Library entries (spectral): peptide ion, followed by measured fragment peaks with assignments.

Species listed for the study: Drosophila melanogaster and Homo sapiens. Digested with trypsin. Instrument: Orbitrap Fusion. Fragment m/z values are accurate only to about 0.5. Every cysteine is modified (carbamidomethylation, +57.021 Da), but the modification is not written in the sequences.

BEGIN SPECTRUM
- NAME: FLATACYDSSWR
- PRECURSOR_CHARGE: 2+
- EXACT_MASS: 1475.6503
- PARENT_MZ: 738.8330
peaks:
120.09 (87)
129.12 (50)
130.10 (32)
136.00 (25) = immonium Y
143.04 (18)
147.11 (38)
159.06 (70) = immonium W
169.99 (24)
171.05 (25)
173.08 (16)
175.10 (27) = y1
185.13 (22)
187.06 (17)
204.04 (15)
215.09 (20)
225.06 (28)
226.05 (26)
230.14 (14)
233.18 (100) = a2
234.09 (19)
242.14 (19)
258.05 (14)
260.09 (16)
261.12 (81) = b2
262.08 (14)
270.06 (15)
272.05 (24)
287.12 (15)
298.10 (22)
315.21 (18)
324.07 (17)
332.15 (23) = b3
355.08 (14)
485.20 (25)
486.18 (16)
487.19 (18) = y7++ or b5-NH3
535.14 (39) = y4
584.14 (16)
599.48 (16)
600.21 (15)
613.24 (18)
630.28 (16)
633.16 (21) = y5-NH3
642.58 (14)
650.14 (22) = y5
653.42 (14)
672.35 (26)
729.48 (47) = p-H2O++
730.22 (20)
746.20 (18)
813.24 (33) = y6
814.19 (18) = y6 isotope
835.38 (21)
875.35 (31)
917.25 (16)
973.26 (65) = y7
974.23 (38) = y7 isotope
1044.32 (56) = y8
1045.36 (16) = y8 isotope
1089.37 (22)
1145.34 (51) = y9
1146.39 (19) = y9 isotope
1216.35 (44) = y10
1217.38 (24) = y10 isotope
END SPECTRUM
Confidence: very strong, 99%